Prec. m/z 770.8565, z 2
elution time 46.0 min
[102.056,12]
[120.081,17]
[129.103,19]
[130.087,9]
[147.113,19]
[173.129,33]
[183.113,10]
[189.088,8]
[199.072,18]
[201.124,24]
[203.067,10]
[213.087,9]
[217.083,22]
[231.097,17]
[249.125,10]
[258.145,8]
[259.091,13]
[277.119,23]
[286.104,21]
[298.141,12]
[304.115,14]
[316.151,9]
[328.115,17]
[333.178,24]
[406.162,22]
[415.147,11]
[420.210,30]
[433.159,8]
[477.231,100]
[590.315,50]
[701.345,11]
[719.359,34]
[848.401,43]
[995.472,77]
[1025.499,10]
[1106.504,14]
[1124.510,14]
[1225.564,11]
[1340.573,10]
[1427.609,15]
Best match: LSDTEFEEIGSGEK (99%)
Mods: none | Precursor mass error: +2.9 ppm | Cleavages seen: 12 of 13 | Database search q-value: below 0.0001
Ions assigned:
ion	m/z
immonium E	102.06
immonium F	120.08
y1-H2O	129.10
y1-NH3	130.09
y1	147.11
a2	173.13
b2-H2O	183.11
DT-CO internal	189.09
DT-H2O internal	199.07
b2	201.12
SD internal	203.07
TE-H2O internal	213.09
DT internal	217.08
TE internal	231.10
EF-CO internal	249.13
y2-H2O	258.15
EE internal	259.09
EF internal	277.12
SDT-H2O internal	286.10
b3-H2O	298.14
SDT internal	304.12
b3	316.15
y3	333.18
EFE internal	406.16
y4	420.21
SDTE internal	433.16
y5	477.23
y6	590.32
y7-H2O	701.35
y7	719.36
y8	848.40
y9	995.47
y10-H2O	1106.50
y10	1124.51
y11	1225.56
y13	1427.61

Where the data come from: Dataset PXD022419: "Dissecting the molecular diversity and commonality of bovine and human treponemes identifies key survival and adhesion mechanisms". Conditions of this sample: material: cell pellet. enzyme=trypsin. The measurements were made on Q Exactive.